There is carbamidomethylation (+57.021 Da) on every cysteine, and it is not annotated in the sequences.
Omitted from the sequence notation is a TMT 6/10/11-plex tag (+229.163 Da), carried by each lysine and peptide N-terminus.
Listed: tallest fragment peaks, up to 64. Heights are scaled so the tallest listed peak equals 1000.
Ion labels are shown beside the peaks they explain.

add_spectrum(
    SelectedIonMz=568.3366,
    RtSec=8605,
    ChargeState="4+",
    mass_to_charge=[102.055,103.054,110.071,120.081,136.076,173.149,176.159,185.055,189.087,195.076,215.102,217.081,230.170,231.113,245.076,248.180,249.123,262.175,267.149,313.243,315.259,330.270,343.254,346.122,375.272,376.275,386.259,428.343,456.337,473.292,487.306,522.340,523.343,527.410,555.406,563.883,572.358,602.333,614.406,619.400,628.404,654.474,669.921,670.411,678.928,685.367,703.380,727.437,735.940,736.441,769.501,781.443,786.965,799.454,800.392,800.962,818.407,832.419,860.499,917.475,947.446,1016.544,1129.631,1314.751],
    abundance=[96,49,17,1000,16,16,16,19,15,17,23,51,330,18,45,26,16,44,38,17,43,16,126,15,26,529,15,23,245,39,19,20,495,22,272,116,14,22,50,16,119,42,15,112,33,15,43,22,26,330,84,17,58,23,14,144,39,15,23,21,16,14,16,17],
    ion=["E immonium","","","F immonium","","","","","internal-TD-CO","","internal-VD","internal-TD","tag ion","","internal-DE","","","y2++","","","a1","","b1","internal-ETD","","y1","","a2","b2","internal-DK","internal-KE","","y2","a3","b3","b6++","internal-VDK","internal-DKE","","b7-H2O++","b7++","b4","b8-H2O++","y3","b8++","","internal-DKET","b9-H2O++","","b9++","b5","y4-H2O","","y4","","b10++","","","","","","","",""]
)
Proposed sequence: LLVVDKETDEFFK
Est. probability: 0.99
Could also be: nothing close
Theoretical neutral mass: 2269.3178 Da; Precursor error: -0.2 ppm; Explained intensity: 87%; Bond coverage: 12 of 12; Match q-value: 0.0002; Protein: Na(+)/H(+) exchange regulatory cofactor NHE-RF1 (Nherf1, P70441); Location: 223-235; Species: Mus musculus

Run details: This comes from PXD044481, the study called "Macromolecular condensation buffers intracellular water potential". Sampled organism(s): Mus musculus. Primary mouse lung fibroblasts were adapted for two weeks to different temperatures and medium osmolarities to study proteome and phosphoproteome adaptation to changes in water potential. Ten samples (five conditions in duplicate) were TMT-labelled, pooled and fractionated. Recorded for this sample: material: primary lung fibroblasts; tmt channels: control, hypoosmotic, hyperosmotic, low temperature, high temperature (duplicates) mixed in one run. The peptides come from proteins digested with trypsin. The instrument in this experiment was Q Exactive; ions were fragmented by HCD.